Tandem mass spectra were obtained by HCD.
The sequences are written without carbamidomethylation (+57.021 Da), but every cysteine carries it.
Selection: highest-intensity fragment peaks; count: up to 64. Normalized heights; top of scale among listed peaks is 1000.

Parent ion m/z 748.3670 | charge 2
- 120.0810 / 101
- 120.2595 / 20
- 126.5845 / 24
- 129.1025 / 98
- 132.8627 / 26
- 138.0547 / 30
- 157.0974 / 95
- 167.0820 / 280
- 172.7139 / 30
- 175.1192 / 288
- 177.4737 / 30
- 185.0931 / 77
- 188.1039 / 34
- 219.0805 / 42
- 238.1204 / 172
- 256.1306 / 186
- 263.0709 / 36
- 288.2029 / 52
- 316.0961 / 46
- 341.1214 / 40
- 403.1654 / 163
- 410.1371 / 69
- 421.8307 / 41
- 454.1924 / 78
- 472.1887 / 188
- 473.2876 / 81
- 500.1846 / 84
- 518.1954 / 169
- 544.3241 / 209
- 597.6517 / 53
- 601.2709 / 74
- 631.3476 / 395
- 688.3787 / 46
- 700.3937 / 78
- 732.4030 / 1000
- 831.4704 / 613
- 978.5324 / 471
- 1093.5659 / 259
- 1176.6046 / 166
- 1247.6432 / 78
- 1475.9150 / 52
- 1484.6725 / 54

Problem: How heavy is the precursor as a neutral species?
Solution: By the relation M = (m/z − 1.00728) × 2, M is 1494.719 Da.

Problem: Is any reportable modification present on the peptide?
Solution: Yes, it has oxidation on M4.

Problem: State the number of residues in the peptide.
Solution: 14 residues in total.

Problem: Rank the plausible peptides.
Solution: PSAM[Oxidation]DFVTSAANLR
Estimated confidence: 0.99
Not ruled out: none

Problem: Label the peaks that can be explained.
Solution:
| m/z | ion |
|---|---|
| 120.0810 | Imm-F |
| 157.0974 | a2 |
| 167.0820 | b2-H2O |
| 175.1192 | y1 |
| 185.0931 | b2 |
| 219.0805 | internal-AM[Oxidation] |
| 238.1204 | b3-H2O |
| 256.1306 | b3 |
| 263.0709 | internal-M[Oxidation]D |
| 288.2029 | y2 |
| 403.1654 | b4 |
| 410.1371 | internal-M[Oxidation]DF |
| 454.1924 | b5-CH4SO |
| 473.2876 | y4 |
| 500.1846 | b5-H2O |
| 518.1954 | b5 |
| 544.3241 | y5 |
| 631.3476 | y6 |
| 732.4030 | y7 |
| 831.4704 | y8 |
| 978.5324 | y9 |
| 1093.5659 | y10 |
| 1176.6046 | y11-CH4SO |
| 1247.6432 | y12-CH4SO |

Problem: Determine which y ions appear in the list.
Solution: y1, y2, y4, y5, y6, y7, y8, y9 and y10.

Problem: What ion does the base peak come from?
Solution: That's y7 at m/z 732.4030, in other words the last 7 residues (TSAANLR), charge 1+.

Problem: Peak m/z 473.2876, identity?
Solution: The peak at m/z 473.2876 belongs to y4, i.e. the last 4 residues (ANLR), charge 1+.

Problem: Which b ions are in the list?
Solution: b2, b3, b4 and b5.